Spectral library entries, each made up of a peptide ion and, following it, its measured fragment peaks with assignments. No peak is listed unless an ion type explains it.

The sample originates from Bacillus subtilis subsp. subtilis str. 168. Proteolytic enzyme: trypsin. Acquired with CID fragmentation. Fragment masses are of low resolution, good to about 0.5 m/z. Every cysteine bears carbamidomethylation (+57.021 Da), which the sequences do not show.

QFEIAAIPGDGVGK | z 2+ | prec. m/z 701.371
```
    m/z:692.69, I:100.0, id:parent-H2O²⁺
    m/z:629.40, I:77.7, id:y7
    m/z:773.41, I:25.7, id:b7
    m/z:884.57, I:21.2, id:y10
    m/z:742.51, I:18.1, id:y8
    m/z:630.39, I:17.6, id:y7+i
    m/z:813.55, I:16.7, id:y9
    m/z:643.44, I:16.6, id:b6-NH3
    m/z:660.42, I:11.2, id:b6
    m/z:885.63, I:9.3, id:y10+i
    m/z:532.43, I:8.4, id:y6
    m/z:743.62, I:8.3, id:y8+i
    m/z:644.46, I:7.2, id:b6-NH3+i
    m/z:756.48, I:7.2, id:b7-NH3
    m/z:774.53, I:6.6, id:b7+i
    m/z:518.31, I:6.1, id:b4
    m/z:755.54, I:5.9, id:b7-H2O
    m/z:405.17, I:5.8, id:b3
    m/z:303.24, I:5.3, id:y3
    m/z:501.35, I:5.3, id:b4-NH3
    m/z:814.60, I:4.8, id:y9+i
    m/z:500.34, I:4.6, id:b4-H2O
    m/z:589.29, I:4.6, id:b5
    m/z:388.22, I:3.8, id:b3-NH3
    m/z:611.45, I:3.3, id:y7-H2O
```
Estimated confidence: very high, 99%

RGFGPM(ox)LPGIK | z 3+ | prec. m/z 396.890
```
    m/z:387.87, I:100.0, id:b7²⁺
    m/z:331.77, I:79.2, id:b6²⁺
    m/z:414.26, I:69.4, id:y4
    m/z:527.31, I:59.8, id:y5
    m/z:379.24, I:41.6, id:b7-H2O²⁺
    m/z:418.18, I:35.4, id:b4
    m/z:386.19, I:29.9, id:y7²⁺
    m/z:662.27, I:28.8, id:b6
    m/z:258.16, I:26.9, id:b5²⁺
    m/z:465.39, I:12.6, id:b9²⁺
    m/z:317.27, I:12.2, id:y3
    m/z:674.41, I:10.6, id:y6
    m/z:415.28, I:10.0, id:y4+i
    m/z:361.31, I:9.9, id:b3
    m/z:521.77, I:9.6, id:b10²⁺
    m/z:528.25, I:9.1, id:y5+i
    m/z:249.10, I:9.0, id:b5-H2O²⁺
    m/z:419.11, I:8.1, id:b4+i
    m/z:663.36, I:7.3, id:b6+i
    m/z:260.15, I:5.7, id:y2
    m/z:264.17, I:5.1, id:y5²⁺
```
Estimated confidence: very high, 99%